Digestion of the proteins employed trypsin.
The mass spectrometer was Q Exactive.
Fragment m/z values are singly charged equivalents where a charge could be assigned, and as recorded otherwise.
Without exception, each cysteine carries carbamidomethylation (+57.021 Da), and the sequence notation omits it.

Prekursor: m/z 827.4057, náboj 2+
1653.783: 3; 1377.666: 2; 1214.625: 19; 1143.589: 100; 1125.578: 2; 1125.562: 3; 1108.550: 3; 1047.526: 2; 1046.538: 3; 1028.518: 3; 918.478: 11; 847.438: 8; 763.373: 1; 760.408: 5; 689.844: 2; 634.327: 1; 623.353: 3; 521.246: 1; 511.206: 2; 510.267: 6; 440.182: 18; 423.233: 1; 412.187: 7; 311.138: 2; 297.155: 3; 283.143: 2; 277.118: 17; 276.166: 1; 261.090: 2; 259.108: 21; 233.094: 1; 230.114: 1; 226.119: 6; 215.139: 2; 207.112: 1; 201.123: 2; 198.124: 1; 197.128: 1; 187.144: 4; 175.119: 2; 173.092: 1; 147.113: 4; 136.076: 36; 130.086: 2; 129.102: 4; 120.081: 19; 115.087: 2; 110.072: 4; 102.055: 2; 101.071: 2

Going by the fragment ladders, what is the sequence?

The neutral mass is 1652.797 Da for the 2+ precursor at m/z 827.4057.

y-ion ladder, read starting at the C-terminus, from H2O plus a proton (19.018):
y1 175.119: +156.101 = R
y2 276.166: +101.047 = T
y3 423.233: +147.067 = F
y4 510.267: +87.034 = S
y5 623.353: +113.086 = L/I
y6 760.408: +137.055 = H
y7 847.438: +87.030 = S
y8 918.478: +71.040 = A
y9 1046.538: +128.060 = Q
y10 1143.589: +97.051 = P
y11 1214.625: +71.036 = A
From the last y ion to the intact peptide (MH+): 439.18 = a gap, left open

For the b series, read from the N-terminus and start from a proton (1.007):
b2 277.118: +276.111 = a gap that may be E + F (this step gives no order)
b3 440.182: +163.064 = Y

The steps fix [gap 276.111]YAPQASHLSFTR, where a mass stands for residues that they leave open. I and L are not distinguished.

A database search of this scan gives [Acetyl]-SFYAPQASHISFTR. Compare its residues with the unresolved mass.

The gap of 276.111 is [Acetyl]-SF, calculated 276.111.
Whole peptide: calculated 1652.795 Da, measured 1652.797.

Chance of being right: 0.99
Fragment ions: 1143.589 -> y10; 136.076 -> Y immonium; 259.108 -> b2-H2O; 1214.625 -> y11; 120.081 -> F immonium; 440.182 -> b3; 277.118 -> b2; 918.478 -> y8; 847.438 -> y7; 412.187 -> a3; 510.267 -> y4; 226.119 -> internal-PQ; 760.408 -> y6; 110.072 -> H immonium; 623.353 -> y5; 1046.538 -> y9; 1028.518 -> y9-H2O; 297.155 -> internal-APQ; 1125.578 -> y10-H2O; 175.119 -> y1; 201.123 -> internal-IS; 283.143 -> internal-FY-CO; 101.071 -> Q immonium; 102.055 -> a1; 311.138 -> internal-FY; 521.246 -> internal-PQASH; 198.124 -> internal-PQ-CO; 276.166 -> y2; 423.233 -> y3; 634.327 -> internal-PQASHI